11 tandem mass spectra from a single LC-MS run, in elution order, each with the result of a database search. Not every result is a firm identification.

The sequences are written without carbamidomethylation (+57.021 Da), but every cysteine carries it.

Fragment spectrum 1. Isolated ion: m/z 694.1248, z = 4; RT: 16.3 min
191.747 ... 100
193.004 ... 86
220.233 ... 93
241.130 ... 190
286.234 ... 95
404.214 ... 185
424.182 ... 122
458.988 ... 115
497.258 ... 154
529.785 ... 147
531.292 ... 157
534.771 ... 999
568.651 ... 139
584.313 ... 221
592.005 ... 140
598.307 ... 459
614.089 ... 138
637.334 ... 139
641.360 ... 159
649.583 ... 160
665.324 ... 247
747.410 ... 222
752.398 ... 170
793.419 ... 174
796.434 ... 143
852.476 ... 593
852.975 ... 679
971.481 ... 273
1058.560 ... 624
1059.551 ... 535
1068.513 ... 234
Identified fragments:
404.214 → y4+
971.481 → y9+
1068.513 → y10+
534.771 → y10++
1058.560 → b10+
529.785 → b10++
598.307 → b11++
747.410 → b14++
852.476 → b16++
568.651 → b16+++
752.398 → b21+++
241.130 → b2-NH3+
424.182 → internal PPDN
665.324 → internal PPDNQL
852.975 → b16++ iso1
Shortlist:
1. TRPHGITTGHHLGKPLPPDNQLKAEG at M+2, probable, 90%
Modifications: none | Molecular formula: C121H195N39O36 | Residues the ladder does not order: T1-H10, L12-K14, P15-L16, P18-Q21, K23-G26

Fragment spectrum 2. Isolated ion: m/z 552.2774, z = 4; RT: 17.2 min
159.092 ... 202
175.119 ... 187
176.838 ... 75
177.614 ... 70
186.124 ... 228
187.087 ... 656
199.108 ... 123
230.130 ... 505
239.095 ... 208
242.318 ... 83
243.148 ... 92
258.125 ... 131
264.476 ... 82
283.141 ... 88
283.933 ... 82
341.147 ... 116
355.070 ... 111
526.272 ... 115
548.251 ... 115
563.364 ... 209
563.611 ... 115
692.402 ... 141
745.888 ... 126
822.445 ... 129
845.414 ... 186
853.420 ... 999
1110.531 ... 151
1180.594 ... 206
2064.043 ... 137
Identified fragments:
175.119 → y1+
563.364 → y4+
692.402 → y5+
1180.594 → y9+
853.420 → y14++
258.125 → b2+
548.251 → b15+++
230.130 → a2+
186.124 → internal GK
243.148 → internal GGK
341.147 → internal PEN
159.092 → immonium W
Shortlist:
1. AWGGKPENGKACQEEFIKR at M+1, probable, 90%
Modifications: only the fixed ones | Molecular formula: C96H149N29O29S | From protein: Fructose-bisphosphate aldolase (ALDOA, C0H9I1) | Residues the ladder does not order: A1-W2, G3-K5, P6-K10, A11-E14, F16-K18

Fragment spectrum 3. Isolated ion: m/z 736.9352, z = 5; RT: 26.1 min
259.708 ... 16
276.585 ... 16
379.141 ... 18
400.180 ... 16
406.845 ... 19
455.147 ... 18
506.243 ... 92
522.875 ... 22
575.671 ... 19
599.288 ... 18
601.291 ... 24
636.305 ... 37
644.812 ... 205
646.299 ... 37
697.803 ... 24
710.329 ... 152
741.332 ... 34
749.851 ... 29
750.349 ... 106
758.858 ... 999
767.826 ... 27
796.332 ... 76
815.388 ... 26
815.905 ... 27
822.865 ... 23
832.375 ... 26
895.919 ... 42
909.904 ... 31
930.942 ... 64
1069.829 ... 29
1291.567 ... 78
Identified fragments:
601.291 → y11++
644.812 → y12++
710.329 → y13++
758.858 → y14++
506.243 → y14+++
815.388 → y15++
930.942 → y17++
379.141 → b3+
1291.567 → b11+
767.826 → b13++
796.332 → b14++
909.904 → b16++
636.305 → y12-NH3++
749.851 → y14-H2O++
750.349 → y14-NH3++
400.180 → internal VQDG
Shortlist:
1. FACGPNEKCQVQDGVQACIPMSTGTCHVSGARR at M+2, probable, 90%
Modifications: only the fixed ones | Molecular formula: C148H240N50O50S5 | Residues the ladder does not order: F1-C3, G4-V11, Q12-D13, V15-Q16, A17-C18, T23-R33

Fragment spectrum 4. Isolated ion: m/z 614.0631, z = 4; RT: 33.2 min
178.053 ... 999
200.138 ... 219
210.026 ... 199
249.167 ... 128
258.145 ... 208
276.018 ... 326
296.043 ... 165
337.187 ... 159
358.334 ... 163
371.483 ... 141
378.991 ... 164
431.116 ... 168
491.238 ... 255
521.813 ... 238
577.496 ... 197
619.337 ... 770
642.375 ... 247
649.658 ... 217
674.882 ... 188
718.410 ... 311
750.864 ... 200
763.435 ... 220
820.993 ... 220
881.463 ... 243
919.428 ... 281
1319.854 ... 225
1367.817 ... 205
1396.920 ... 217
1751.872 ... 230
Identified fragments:
619.337 → y6+
718.410 → y7+
881.463 → y8+
1751.872 → y17+
200.138 → y2-H2O+
258.145 → y5-NH3++
Shortlist:
1. NWRDKDQTEGLGVAYVSNSIAK at M+2, uncertain, 55%

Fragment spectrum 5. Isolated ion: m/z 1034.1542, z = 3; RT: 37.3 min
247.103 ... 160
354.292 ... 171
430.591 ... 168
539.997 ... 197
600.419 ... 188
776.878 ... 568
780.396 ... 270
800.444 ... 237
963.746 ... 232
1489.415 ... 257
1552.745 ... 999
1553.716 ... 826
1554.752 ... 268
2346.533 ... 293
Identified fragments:
780.396 → y6+
1552.745 → y13+
776.878 → y13++
Shortlist:
1. NKASCPDVAQSFEIPCSLSVENERYAK at M+1, uncertain, 55%

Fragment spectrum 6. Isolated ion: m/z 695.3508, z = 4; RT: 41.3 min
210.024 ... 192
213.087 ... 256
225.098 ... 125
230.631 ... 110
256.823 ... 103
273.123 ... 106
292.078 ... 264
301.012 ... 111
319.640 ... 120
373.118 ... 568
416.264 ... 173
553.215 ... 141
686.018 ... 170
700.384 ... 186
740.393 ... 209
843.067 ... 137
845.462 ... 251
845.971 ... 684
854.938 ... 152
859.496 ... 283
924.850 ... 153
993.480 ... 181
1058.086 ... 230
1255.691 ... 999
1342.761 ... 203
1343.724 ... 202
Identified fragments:
416.264 → y4+
859.496 → y8+
1255.691 → y12+
740.393 → y14++
845.462 → y16++
292.078 → b2+
373.118 → internal CPD
845.971 → y16++ iso1
Shortlist:
1. MCPDCPTLLPLHSPEGLESVKAGLR at M+1, probable, 90%
Modifications: only the fixed ones | Molecular formula: C119H197N33O37S3 | From protein: Alpha-2-HS-glycoprotein 1 (ahsg1, A0A1S3KKE9) | Residues the ladder does not order: M1-C2, P3-L9, P10-L11, H12-S13, P14-L17, E18-K21, A22-R25

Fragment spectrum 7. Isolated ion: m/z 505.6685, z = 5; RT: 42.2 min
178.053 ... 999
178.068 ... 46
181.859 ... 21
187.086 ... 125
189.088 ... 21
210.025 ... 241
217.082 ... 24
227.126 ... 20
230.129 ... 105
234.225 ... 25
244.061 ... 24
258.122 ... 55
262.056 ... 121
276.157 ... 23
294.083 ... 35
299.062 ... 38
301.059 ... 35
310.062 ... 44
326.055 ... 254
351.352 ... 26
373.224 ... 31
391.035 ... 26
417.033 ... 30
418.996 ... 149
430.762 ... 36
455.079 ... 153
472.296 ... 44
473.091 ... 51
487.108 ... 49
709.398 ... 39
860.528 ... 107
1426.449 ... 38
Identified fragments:
276.157 → y2+
860.528 → y7+
430.762 → y7++
258.122 → b2+
230.129 → a2+
Shortlist:
1. AWTDSAVQHDIKYFPFKVIEK at M+2, uncertain, 60%

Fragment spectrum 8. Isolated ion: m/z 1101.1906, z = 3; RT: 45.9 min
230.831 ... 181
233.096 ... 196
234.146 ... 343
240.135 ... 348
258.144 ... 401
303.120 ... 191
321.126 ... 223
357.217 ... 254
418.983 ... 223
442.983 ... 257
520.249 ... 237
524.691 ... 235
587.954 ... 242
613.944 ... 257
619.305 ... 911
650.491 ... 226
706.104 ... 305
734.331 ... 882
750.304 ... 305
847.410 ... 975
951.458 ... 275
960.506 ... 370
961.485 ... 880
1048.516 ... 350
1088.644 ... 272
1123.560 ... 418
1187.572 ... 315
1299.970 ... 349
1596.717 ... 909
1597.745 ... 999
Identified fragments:
234.146 → y2+
619.305 → y6+
734.331 → y7+
847.410 → y8+
960.506 → y9+
1123.560 → y10+
1596.717 → y14+
258.144 → b3+
357.217 → b4+
240.135 → b3-H2O+
Shortlist:
1. ASVVAQ[Deamidated]TSPFKQEMLSPSECYILDNGVDSK, uncertain, 40%
2. ASVVAQTSPFKQ[Deamidated]EMLSPSECYILDNGVDSK, uncertain, 40%
3. ASVVAQTSPFKQEMLSPSECYILDNGVDSK at M+1, outside chance, 10%
Deamidation and a 13C precursor both add about 1 Da.
From protein: Macrophage-capping protein (LOC106560322, A0A1S3KJ37)

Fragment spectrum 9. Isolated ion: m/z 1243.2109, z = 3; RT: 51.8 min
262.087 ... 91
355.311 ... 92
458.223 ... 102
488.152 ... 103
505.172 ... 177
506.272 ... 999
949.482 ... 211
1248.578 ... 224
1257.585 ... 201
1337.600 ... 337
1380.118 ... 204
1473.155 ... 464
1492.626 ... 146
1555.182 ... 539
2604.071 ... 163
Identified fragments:
506.272 → y4+
949.482 → y8+
1337.600 → y11+
1380.118 → y23++
1473.155 → y24++
262.087 → b2+
505.172 → b4+
1248.578 → y21-NH3++
488.152 → b4-NH3+
458.223 → internal TNEL
Shortlist:
1. CTNELYWMDQQAGERIN[Deamidated]YDWSDTNLDYPAR at M+2, outside chance, 25%
2. CTNELYWMDQQAGERINYDWSDTNLDYPAR at M+3, outside chance, 25%
3. CTNELYWMDQ[Deamidated]QAGERINYDWSDTNLDYPAR at M+2, outside chance, 5%
4. CTNELYWMDQQ[Deamidated]AGERINYDWSDTNLDYPAR at M+2, outside chance, 5%
Deamidation and a 13C precursor both add about 1 Da.

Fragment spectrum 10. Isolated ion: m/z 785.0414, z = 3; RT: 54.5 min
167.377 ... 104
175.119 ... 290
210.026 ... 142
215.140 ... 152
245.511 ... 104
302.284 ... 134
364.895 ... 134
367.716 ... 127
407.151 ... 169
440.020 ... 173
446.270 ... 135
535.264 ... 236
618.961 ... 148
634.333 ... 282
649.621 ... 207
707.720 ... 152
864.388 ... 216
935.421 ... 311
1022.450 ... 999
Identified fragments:
175.119 → y1+
535.264 → y4+
634.333 → y5+
864.388 → y7+
935.421 → y8+
1022.450 → y9+
215.140 → a2+
Shortlist:
1. EITNDGELILTMSADDVVCTR at M+1, probable, 90%
Modifications: only the fixed ones | Molecular formula: C96H162N26O38S2 | Residues the ladder does not order: E1-M12, V18-T20

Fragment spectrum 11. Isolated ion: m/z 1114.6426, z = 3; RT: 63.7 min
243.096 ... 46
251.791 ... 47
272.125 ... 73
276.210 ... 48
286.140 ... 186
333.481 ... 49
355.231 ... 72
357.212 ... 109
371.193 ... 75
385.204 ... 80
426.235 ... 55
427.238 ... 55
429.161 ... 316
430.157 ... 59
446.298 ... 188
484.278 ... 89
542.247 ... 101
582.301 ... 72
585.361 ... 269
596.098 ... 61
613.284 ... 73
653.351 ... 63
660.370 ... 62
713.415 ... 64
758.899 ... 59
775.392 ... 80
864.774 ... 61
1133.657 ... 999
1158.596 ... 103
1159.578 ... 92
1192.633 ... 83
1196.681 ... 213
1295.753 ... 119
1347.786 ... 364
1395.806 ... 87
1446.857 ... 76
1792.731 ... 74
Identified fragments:
446.298 → y4+
1133.657 → y11+
1347.786 → y13+
1446.857 → y14+
286.140 → b3+
385.204 → b4+
484.278 → b5+
1196.681 → b12+
1295.753 → b13+
585.361 → y6-NH3+
357.212 → a4+
272.125 → internal DGV
371.193 → internal DGVV
Shortlist:
1. LDGVVVELSKGVVVVNGQTVTLPFSLSGVSIVK at M+2, favoured, 70%
2. LDGVVVELSKGVVVVN[Deamidated]GQTVTLPFSLSGVSIVK at M+1, outside chance, 20%
Deamidation and a 13C precursor both add about 1 Da.

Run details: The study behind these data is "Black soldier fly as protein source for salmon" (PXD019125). The sample derives from Salmo salar. The study tested how diets with graded levels of black soldier fly larvae meal or paste, replacing part of the protein of a fishmeal and plant protein control diet, affect gut health, immune response and the skin mucus proteome of pre-smolt Atlantic salmon. Seven diets (two controls, three larvae meal levels, two larvae paste levels) were fed to triplicate tanks for seven weeks, and skin mucus from three fish per diet was analysed by label-free proteomics. Sample details: material: skin mucus; time: 7 weeks of feeding. The sample was digested using trypsin. Instrument: Q Exactive; fragmentation: HCD.